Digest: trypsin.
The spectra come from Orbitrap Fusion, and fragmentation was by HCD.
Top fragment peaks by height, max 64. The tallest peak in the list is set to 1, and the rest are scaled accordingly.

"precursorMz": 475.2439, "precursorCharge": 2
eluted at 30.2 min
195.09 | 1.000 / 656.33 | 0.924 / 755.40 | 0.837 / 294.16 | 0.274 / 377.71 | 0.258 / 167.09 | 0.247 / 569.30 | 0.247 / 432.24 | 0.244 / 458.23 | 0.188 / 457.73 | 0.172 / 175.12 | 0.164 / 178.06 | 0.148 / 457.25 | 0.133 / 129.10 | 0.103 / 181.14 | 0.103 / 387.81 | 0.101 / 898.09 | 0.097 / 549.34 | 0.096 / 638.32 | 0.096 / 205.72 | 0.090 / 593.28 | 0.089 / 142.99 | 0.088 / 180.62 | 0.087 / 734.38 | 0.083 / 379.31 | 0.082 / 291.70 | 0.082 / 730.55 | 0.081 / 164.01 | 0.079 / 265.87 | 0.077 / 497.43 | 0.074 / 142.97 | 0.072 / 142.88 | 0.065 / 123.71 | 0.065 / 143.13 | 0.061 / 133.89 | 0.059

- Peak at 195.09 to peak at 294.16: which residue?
  That is a gap of 99.07, so it matches valine (V) (residue mass 99.07).

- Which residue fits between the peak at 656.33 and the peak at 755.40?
  The separation is 99.07, consistent with valine (V) at residue mass 99.07.

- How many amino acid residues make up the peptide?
  Number of residues: 9.

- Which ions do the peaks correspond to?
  [(195.09, "b2+"), (656.33, "y6+"), (755.40, "y7+"), (294.16, "b3+"), (167.09, "a2+"), (569.30, "y5+"), (432.24, "y4+"), (181.14, "y1+"), (638.32, "y6-H2O+")]

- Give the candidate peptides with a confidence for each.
  GHVSHGHGR(+6) (99%)

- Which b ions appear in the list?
  b2 and b3.